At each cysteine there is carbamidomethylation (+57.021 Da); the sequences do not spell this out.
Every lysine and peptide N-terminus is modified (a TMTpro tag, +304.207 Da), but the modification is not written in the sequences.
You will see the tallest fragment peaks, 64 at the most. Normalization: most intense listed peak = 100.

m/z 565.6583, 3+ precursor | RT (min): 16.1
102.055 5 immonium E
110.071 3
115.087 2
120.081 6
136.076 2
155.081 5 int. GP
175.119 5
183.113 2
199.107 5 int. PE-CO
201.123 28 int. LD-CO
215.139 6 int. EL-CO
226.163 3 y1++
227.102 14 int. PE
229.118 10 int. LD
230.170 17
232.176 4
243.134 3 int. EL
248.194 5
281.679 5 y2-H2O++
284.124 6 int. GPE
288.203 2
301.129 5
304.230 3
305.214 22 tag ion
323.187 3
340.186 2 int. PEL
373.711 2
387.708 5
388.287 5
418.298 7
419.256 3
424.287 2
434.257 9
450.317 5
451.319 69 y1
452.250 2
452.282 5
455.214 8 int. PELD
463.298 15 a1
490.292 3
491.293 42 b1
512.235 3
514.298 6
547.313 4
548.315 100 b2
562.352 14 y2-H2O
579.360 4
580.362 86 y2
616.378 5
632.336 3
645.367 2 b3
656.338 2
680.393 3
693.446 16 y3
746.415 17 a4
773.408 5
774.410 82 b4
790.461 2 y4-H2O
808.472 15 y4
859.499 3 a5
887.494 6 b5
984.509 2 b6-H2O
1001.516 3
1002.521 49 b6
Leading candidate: WGPELDIEK
Assignment confidence: confident
Monoisotopic mass: 1693.9536 Da
Mass error: -0.3 ppm
Intensity explained: 82%
Source protein: Serine/threonine-protein kinase SMG1 (Smg1, Q8BKX6)
Protein's organism: Mus musculus
Observed mass: 1693.953 Da
Order taken from the database: none

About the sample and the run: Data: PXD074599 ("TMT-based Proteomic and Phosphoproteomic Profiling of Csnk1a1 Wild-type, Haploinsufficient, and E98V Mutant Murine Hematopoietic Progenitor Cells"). Origin (species): Mus musculus. Enzymatic digestion was performed using trypsin. Precursors were fragmented using HCD; instrument: Orbitrap Exploris 480.